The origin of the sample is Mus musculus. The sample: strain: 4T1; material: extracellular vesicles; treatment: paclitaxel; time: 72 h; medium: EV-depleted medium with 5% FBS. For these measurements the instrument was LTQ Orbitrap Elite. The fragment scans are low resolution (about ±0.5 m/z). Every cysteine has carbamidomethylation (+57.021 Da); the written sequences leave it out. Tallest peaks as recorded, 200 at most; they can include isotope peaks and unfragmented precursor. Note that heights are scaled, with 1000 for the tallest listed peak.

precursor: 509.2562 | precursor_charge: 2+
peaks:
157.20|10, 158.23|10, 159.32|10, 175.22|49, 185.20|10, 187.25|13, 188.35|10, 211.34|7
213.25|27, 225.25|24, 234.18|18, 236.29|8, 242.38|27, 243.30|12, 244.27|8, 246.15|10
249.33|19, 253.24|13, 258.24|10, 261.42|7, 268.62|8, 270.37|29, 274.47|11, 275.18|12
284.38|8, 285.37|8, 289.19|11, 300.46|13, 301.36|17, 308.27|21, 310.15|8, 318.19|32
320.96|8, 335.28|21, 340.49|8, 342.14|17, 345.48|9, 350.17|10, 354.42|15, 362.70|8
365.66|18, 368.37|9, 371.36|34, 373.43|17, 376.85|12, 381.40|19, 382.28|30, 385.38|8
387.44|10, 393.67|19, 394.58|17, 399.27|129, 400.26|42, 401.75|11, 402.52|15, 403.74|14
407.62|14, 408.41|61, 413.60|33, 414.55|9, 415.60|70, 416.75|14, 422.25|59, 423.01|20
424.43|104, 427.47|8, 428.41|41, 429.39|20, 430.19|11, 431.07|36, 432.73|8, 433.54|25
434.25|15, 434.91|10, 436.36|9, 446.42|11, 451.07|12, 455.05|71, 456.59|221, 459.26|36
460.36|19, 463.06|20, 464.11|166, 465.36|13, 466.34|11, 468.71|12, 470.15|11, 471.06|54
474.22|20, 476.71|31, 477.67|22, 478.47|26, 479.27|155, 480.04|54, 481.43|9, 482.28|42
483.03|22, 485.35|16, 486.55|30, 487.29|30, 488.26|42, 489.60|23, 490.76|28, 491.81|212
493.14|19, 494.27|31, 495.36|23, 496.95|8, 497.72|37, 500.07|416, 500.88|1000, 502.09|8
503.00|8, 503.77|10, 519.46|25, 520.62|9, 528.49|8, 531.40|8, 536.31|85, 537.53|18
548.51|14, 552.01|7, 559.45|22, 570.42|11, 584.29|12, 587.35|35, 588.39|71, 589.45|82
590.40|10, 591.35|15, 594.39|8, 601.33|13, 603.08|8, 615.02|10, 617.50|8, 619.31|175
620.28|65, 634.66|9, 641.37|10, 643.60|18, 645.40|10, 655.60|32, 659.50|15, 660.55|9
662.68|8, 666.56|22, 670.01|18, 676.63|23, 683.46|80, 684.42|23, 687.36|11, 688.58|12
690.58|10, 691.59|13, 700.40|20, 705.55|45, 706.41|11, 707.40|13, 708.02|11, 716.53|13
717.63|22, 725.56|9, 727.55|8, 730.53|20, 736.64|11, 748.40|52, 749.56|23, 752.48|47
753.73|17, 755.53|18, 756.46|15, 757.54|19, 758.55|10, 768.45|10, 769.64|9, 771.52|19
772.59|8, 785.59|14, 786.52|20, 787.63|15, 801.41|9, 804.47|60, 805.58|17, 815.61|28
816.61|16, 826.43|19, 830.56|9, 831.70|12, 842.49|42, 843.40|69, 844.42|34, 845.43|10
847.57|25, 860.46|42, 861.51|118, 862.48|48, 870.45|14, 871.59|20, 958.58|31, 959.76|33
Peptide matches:
  RLEHFCR	0.99
Modifications: only the fixed ones
Calculated mass: 1016.4974 Da
Precursor mass error: +0.4 ppm
Intensity explained: 22%
Source protein: FERM, ARHGEF and pleckstrin domain-containing protein 1 (Farp1, F8VPU2)
Location: 663-669
Organism: Mus musculus
Precursor neutral mass: 1016.498 Da
Order taken from the database: none
Peak identities: 175.22 (y_1), 335.28 (y_2), 482.28 (y_3), 619.31 (y_4), 748.40 (y_5), 861.51 (y_6), 399.27 (b_3), 536.31 (b_4), 683.46 (b_5), 318.19 (y_2-NH3), 382.28 (b_3-NH3), 371.36 (a_3), 500.07 (parent-H2O(2+)), 400.26 (b_3 isotope), 620.28 (y_4 isotope), 684.42 (b_5 isotope), 749.56 (y_5 isotope), 862.48 (y_6 isotope)